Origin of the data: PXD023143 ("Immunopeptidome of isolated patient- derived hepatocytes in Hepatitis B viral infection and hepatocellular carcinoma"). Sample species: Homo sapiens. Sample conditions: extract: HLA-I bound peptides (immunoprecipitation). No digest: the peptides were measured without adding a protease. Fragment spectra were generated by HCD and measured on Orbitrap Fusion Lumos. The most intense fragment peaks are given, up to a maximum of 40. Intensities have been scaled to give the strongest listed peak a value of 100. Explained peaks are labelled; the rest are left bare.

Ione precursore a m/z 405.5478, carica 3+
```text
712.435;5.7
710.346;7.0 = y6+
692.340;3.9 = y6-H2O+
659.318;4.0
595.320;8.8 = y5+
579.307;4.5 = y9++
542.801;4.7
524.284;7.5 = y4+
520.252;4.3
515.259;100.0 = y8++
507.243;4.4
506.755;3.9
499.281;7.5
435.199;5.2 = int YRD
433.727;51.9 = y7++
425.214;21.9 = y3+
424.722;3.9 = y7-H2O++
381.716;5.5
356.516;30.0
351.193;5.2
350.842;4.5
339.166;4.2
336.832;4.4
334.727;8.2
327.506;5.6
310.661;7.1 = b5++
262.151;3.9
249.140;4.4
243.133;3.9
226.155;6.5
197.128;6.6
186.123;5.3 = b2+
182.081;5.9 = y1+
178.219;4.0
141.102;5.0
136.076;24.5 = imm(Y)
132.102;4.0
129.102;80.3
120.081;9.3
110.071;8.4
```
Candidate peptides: {"GKYRDAVSRY": "99%"}
Mods: none
Formula: C53H83N17O16
Intensity explained: 52%
Backbone bonds with an ion: 8 of 9
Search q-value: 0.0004
Source protein: Tetratricopeptide repeat protein 9C (TTC9C, Q8N5M4)
Residues: 22-31
Order not fixed by the main ion series: S8-R9